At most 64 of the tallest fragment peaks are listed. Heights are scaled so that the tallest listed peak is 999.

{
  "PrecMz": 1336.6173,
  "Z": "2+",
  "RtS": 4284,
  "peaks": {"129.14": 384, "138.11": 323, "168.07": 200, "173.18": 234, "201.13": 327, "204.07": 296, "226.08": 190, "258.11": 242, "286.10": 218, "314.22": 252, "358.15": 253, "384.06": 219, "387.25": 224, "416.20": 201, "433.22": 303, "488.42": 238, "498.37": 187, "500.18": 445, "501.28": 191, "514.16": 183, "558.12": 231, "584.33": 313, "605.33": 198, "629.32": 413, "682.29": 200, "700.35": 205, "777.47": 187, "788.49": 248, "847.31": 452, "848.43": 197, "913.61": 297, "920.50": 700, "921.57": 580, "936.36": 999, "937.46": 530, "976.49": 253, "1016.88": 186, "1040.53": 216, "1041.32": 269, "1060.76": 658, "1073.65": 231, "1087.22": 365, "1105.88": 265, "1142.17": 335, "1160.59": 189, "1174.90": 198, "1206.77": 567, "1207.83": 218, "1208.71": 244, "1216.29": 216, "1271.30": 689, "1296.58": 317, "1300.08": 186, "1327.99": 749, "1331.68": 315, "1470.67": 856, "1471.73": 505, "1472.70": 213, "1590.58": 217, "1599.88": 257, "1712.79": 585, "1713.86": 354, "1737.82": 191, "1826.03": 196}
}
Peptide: AADELEAFLGGGAPGSRHPGGGDYEEL [0.99]
Elemental formula: C115H170N32O42 | Error: +1.9 ppm | Cleavages seen: 14 of 26 | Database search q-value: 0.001 | Protein's organism: Mus musculus | Precursor neutral mass: 2671.220 Da | Order taken from the database: A1-D3, G10-A13, P14-R17, P19-D23
Ions assigned: 258.11 [b3]; 387.25 [b4]; 500.18 [b5]; 501.28 [b5 M+1]; 629.32 [b6]; 682.29 [b7-H2O]; 700.35 [b7]; 847.31 [b8]; 848.43 [b8 M+1]; 913.61 [y19++]; 936.36 [y9]; 937.46 [y9 M+1]; 1060.76 [b23++]; 1087.22 [y22++]; 1142.17 [b24++]; 1206.77 [b25++]; 1271.30 [b26++]; 1327.99 [parent-H2O++]; 1470.67 [y14]; 1471.73 [y14 M+1]; 1599.88 [b17]; 1712.79 [y18]; 1713.86 [y18 M+1]; 1826.03 [y19]

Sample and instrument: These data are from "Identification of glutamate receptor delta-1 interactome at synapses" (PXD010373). Sample source (organism): Mus musculus. The study maps proteins that bind the glutamate receptor delta-1 (GluD1) at developing synapses, to explain how it organises inhibitory synapses. GluD1 was immunoprecipitated from synaptic membrane fractions of postnatal day 15 mouse brains in three independent replicates, each compared with a control pull-down using total rabbit IgG. Sample conditions: strain: Swiss; material: brain synaptic membrane fraction; time: postnatal day 15; extract: immunoprecipitation, on-bead tryptic digest. Digested with trypsin. These are HCD spectra acquired on Orbitrap Fusion Lumos. Expect fragment mass errors of up to 0.5 m/z.